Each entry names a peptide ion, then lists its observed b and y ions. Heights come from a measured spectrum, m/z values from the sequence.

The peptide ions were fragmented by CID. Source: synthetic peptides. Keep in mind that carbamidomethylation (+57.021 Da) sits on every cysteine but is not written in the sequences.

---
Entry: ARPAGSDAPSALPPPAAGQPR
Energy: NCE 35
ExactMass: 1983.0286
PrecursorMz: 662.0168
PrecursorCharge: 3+
Mz: [227.132, 228.146, 272.172, 300.167, 325.198, 328.162, 348.693, 363.680, 396.235, 397.219, 400.230, 412.206, 445.746, 455.723, 457.252, 491.241, 502.288, 528.289, 540.289, 547.783, 596.309, 599.326, 629.849, 655.316, 693.362, 696.379, 722.881, 726.353, 728.881, 764.399, 766.397, 793.432, 794.908, 823.406, 830.426, 856.939, 878.952, 890.484, 905.466, 910.438, 957.003, 981.475, 1003.568, 1074.605, 1094.559, 1161.637, 1191.612, 1288.664]
h: [1, 1, 1, 1, 1, 1, 2, 1, 1, 6, 1, 1, 100, 1, 1, 14, 4, 1, 2, 71, 12, 1, 3, 1, 1, 3, 1, 2, 1, 2, 1, 7, 3, 1, 1, 1, 1, 56, 1, 1, 1, 4, 2, 1, 33, 1, 1, 1]
ann: ["b5++", "b2", "y2", "y6++", "b3", "b7++", "y7++", "b8++", "b4", "y8++", "y3", "b9++", "y9++", "b10++", "y4", "b11++", "y10++", "y5", "b6", "b12++", "b13++", "y6", "y13++", "b7", "b15++", "y7", "y15++", "b8", "b16++", "b17++", "y16++", "y8", "y17++", "b9", "y18++", "b19++", "y19++", "y9", "b20++", "b10", "y20++", "b11", "y10", "y11", "b12", "y12", "b13", "b14"]

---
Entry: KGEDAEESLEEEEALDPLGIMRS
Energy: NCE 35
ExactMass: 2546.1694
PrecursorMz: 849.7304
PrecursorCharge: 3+
Mz: [251.119, 262.151, 282.152, 315.166, 380.161, 387.221, 393.191, 430.193, 444.734, 480.219, 501.230, 501.276, 506.276, 563.297, 601.316, 609.262, 630.273, 673.783, 676.381, 730.359, 738.305, 759.316, 773.434, 773.823, 830.365, 887.879, 888.461, 936.405, 959.432, 959.459, 992.947, 1001.545, 1021.458, 1059.499, 1072.582, 1078.000, 1088.474, 1143.520, 1181.534, 1201.625, 1217.517, 1221.571, 1330.667, 1346.559, 1459.710, 1475.602, 1546.639, 1659.723, 1774.750]
h: [1, 3, 1, 1, 1, 7, 18, 1, 1, 1, 4, 4, 10, 13, 5, 3, 3, 6, 5, 5, 16, 8, 66, 66, 64, 100, 100, 4, 4, 4, 19, 13, 10, 3, 9, 60, 4, 27, 2, 3, 4, 2, 2, 1, 1, 1, 1, 1, 1]
ann: ["b5++", "y2", "y5++", "b3", "b7++", "y7++", "y3", "b4", "y8++", "b9++", "b5", "y9++", "y4", "y5", "y11++", "b11++", "b6", "b12++", "y6", "y13++", "b13++", "b7", "y7", "b14++", "b15++", "b16++", "y8", "b17++", "b9", "y17++", "b18++", "y9", "b19++", "y19++", "y10", "b20++", "b10", "b21++", "y21++", "y11", "b11", "b22++", "y12", "b12", "y13", "b13", "b14", "b15", "b16"]

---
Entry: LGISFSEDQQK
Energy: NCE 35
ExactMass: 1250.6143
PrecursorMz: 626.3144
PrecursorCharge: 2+
Mz: [275.171, 284.197, 324.153, 371.229, 403.230, 441.204, 484.720, 518.257, 518.297, 541.262, 569.772, 605.329, 647.299, 734.332, 734.372, 849.399, 881.400, 968.432, 977.457, 1081.516, 1105.516, 1138.537]
h: [3, 8, 1, 9, 6, 5, 3, 48, 48, 28, 12, 15, 25, 94, 94, 15, 63, 100, 7, 4, 7, 6]
ann: ["y2", "b3", "y5++", "b4", "y3", "y7++", "y8++", "y4", "b5", "y9++", "y10++", "b6", "y5", "y6", "b7", "b8", "y7", "y8", "b9", "y9", "b10", "y10"]

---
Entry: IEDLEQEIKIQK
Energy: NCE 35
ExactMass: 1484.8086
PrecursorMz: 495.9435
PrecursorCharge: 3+
Mz: [147.113, 243.134, 275.171, 315.221, 358.161, 379.742, 388.255, 443.771, 471.245, 508.293, 516.350, 549.787, 564.835, 600.288, 606.330, 622.348, 629.434, 670.359, 686.870, 728.346, 758.477, 857.389, 886.536, 970.473, 1015.578, 1098.568, 1211.652]
h: [1, 8, 1, 1, 2, 1, 1, 2, 1, 2, 1, 1, 6, 1, 1, 100, 1, 1, 34, 1, 1, 1, 1, 1, 1, 1, 1]
ann: ["y1", "b2", "y2", "y5++", "b3", "y6++", "y3", "y7++", "b4", "y8++", "y4", "b9++", "y9++", "b5", "b10++", "y10++", "y5", "b11++", "y11++", "b6", "y6", "b7", "y7", "b8", "y8", "b9", "b10"]

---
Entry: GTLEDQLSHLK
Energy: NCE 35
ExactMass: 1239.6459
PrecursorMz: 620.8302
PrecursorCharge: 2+
Mz: [260.197, 272.160, 299.190, 363.219, 397.256, 401.203, 420.732, 484.288, 485.254, 491.235, 516.230, 541.796, 547.777, 592.320, 597.372, 644.289, 725.430, 757.373, 840.457, 844.405, 969.500, 981.464, 1082.584, 1094.548]
h: [14, 2, 1, 1, 22, 6, 5, 66, 28, 1, 9, 100, 1, 15, 34, 3, 34, 11, 76, 5, 49, 15, 11, 24]
ann: ["y2", "b3", "y5++", "y6++", "y3", "b4", "y7++", "y4", "y8++", "b9++", "b5", "y9++", "b10++", "y10++", "y5", "b6", "y6", "b7", "y7", "b8", "y8", "b9", "y9", "b10"]